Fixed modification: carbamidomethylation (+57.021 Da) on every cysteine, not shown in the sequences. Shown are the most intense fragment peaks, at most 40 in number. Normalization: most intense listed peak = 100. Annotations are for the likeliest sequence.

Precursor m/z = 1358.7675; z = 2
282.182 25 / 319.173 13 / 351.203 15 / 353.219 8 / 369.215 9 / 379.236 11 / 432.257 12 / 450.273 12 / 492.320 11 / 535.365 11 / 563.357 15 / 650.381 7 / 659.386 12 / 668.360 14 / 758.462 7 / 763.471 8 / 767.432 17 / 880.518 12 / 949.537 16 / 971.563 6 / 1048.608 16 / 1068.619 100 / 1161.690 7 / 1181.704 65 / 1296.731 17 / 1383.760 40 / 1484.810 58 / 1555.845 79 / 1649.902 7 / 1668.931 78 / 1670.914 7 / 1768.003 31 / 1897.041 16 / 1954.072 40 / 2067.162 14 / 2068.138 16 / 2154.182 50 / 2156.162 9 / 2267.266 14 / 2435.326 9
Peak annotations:
319.173	y3
432.257	y4
659.386	y6
971.563	y10
1068.619	y11
1181.704	y12
1296.731	y13
1383.760	y14
1484.810	y15
1555.845	y16
1668.931	y17
1768.003	y18
1897.041	y19
1954.072	y20
2067.162	y21
2154.182	y22
2267.266	y23
282.182	b3
379.236	b4
450.273	b5
563.357	b6
763.471	b8
949.537	b10
1048.608	b11
1161.690	b12
535.365	a6
369.215	int(PALS)
492.320	int(PLPAL)
Assignment: APLPALSLGEVLATSDLPGGVVNILSGR
Match confidence: firm
Runners-up: none
Error: +1.2 ppm
Intensity explained: 86%
Backbone bonds with an ion: 19 of 27
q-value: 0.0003
From protein: NAD/NADP-dependent betaine aldehyde dehydrogenase (betB1, A0ABY3Z0Z9)
Protein positions: 186-213
Species: Streptomyces rimosus
Neutral mass: 2715.520 Da

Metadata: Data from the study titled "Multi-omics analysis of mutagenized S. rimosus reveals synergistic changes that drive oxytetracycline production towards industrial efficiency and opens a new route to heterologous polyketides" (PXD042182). The origin of the sample is Streptomyces rimosus subsp. rimosus. Recorded for this sample: material: cells. Peptides were produced with trypsin as the protease. The mass spectrometer was Q Exactive HF. Note that fragments of known charge are reported as if singly charged.